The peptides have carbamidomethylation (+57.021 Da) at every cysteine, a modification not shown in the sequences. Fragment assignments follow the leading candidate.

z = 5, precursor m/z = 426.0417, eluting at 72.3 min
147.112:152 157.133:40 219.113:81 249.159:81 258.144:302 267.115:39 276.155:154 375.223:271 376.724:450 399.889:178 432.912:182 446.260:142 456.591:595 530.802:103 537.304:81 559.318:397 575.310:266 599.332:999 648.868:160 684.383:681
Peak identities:
ion	m/z
y1	147.112
y2	276.155
y3	375.223
y4	446.260
b9^2+	530.802
b10^2+	599.332
b10^3+	399.889
b11^2+	648.868
b11^3+	432.912
b12^2+	684.383
b12^3+	456.591
b14^3+	537.304
y2-H2O	258.144
Proposed sequence: SLHRRPLAEHVAIEAAVEK, 99%
PTMs: none | Calculated monoisotopic mass: 2125.1756 Da | Matched intensity: 75% | Bond coverage: 9 of 18 | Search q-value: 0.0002 | Protein match: Acetolactate synthase (PP_1157, Q877U6) | Location: 175-193 | Organism: Pseudomonas putida | Order taken from the database: S1-E9, I13-E14

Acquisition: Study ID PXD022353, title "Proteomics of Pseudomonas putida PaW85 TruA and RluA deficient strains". Sample from Pseudomonas putida KT2440. Recorded for this sample: strain: PaW85 (KT2440 isogenic); material: whole cells; genotype: rluA deletion; medium: M9 glucose + casamino acids; time: mid-log phase. The proteins underwent trypsin digestion. Data acquired on LTQ Orbitrap XL.